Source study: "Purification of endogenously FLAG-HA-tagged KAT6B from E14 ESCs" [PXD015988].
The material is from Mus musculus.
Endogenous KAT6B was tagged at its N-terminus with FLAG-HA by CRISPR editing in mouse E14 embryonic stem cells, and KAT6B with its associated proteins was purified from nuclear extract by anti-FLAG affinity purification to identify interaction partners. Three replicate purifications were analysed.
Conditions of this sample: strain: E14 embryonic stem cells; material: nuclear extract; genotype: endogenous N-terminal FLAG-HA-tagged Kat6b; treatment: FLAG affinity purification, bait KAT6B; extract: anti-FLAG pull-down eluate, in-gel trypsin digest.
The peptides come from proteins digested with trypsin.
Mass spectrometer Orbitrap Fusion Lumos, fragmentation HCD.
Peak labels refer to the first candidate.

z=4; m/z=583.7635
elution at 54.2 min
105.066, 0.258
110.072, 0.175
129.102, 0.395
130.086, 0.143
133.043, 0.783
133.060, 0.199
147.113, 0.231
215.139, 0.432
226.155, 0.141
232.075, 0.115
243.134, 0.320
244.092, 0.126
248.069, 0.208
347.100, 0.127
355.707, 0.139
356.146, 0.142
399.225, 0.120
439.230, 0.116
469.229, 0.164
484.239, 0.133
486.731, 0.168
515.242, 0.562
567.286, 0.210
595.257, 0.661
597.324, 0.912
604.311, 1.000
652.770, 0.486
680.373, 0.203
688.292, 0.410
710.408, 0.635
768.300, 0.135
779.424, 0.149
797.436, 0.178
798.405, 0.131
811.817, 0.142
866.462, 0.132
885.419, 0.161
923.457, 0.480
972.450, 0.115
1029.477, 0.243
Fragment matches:
b2-NH3^2: 105.066
imm. H: 110.072
y1-H2O: 129.102
y1-NH3: 130.086
imm. C(cam): 133.043
y1: 147.113
EL-CO internal: 215.139
b2: 226.155
C[+57.0215]A internal: 232.075
EL internal: 243.134
SC[+57.0215] internal: 248.069
C[+57.0215]AD internal: 347.100
b6^2: 355.707
PEE internal: 356.146
b7^2: 399.225
PEEL internal: 469.229
b4: 484.239
y9^2: 486.731
y10^2: 515.242
y11^2: 595.257
b5: 597.324
y5: 604.311
y12^2: 652.770
y13^2: 688.292
b6: 710.408
y14^2: 768.300
b7-H2O: 779.424
b7: 797.436
y15^2: 811.817
y8: 885.419
y9: 972.450
y10: 1029.477
Assignment: KPEELLSC[+57.0215]ADC[+57.0215]GSSGHPSC[+57.0215]LK (confidence 99%)
Chemical formula: C94H154N28O35S3
Error: -1.9 ppm
Explained intensity: 86%
Residues the ladder does not order: K1-P2, S14-H16, P17-L20